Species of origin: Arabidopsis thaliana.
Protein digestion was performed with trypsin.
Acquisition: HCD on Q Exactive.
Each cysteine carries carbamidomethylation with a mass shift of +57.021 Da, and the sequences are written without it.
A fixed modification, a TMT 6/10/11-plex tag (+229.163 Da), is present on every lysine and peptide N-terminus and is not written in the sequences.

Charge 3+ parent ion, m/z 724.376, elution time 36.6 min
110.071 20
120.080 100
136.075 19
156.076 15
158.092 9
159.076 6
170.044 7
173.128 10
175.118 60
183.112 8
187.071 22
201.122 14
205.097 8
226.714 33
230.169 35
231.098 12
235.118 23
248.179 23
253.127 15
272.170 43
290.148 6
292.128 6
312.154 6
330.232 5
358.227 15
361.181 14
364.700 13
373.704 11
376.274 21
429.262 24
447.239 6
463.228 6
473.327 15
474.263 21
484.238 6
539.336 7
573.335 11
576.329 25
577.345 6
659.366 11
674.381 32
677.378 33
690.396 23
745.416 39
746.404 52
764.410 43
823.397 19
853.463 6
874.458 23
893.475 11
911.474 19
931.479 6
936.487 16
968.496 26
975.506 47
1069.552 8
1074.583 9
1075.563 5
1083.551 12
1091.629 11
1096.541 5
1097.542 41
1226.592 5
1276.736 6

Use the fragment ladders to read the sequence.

Precursor neutral mass is 2170.106 Da (m/z 724.376, charge state 3+).

Here is the y series, read from the C-terminus and starting from water plus a proton (19.018):
y1 175.118: +156.100 = R
y2 290.148: +115.030 = D
y3 361.181: +71.033 = A
y4 474.263: +113.082 = L/I
y5 573.335: +99.072 = V
y6 674.381: +101.046 = T
y7 745.416: +71.035 = A
y8 874.458: +129.042 = E
y9 975.506: +101.048 = T
y10 1074.583: +99.077 = V
Going from the last y ion to the whole peptide (MH+): 1096.53 = an open gap

b ions in order from the N-terminus, measured from a proton (1.007):
b1 358.227: +357.220 = Q with the terminal +229.16
b2 429.262: +71.035 = A
b3 576.329: +147.067 = F
b4 677.378: +101.049 = T
b5 764.410: +87.032 = S
b6 911.474: +147.064 = F
b7 968.496: +57.022 = G
b8 1097.542: +129.046 = E

The peptide matched here is QAFTSFGEVTEATVIADR; its mass is calculated as 2170.111 Da. Telling L from I takes more than these masses.

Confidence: 0.99
Identified fragments: 120.08 (imm. F) | 175.12 (y1) | 746.40 (b5-H2O) | 975.51 (y9) | 764.41 (b5) | 1097.54 (b8) | 745.42 (y7) | 230.17 (tag ion) | 677.38 (b4) | 674.38 (y6) | 968.50 (b7) | 576.33 (b3) | 429.26 (b2) | 874.46 (y8) | 187.07 (internal-GE) | 474.26 (y4) | 911.47 (b6) | 358.23 (b1) | 361.18 (y3) | 201.12 (internal-VT) | 364.70 (y7-NH3++) | 231.10 (internal-TE) | 659.37 (b4-H2O) | 893.48 (b6-H2O) | 573.34 (y5) | 173.13 (internal-VT-CO) | 158.09 (y1-NH3) | 1074.58 (y10) | 183.11 (internal-VT-H2O) | 1069.55 (a8) | 205.10 (internal-FG) | 290.15 (y2) | 159.08 (internal-GE-CO) | 292.13 (internal-SFG) | 330.23 (a1)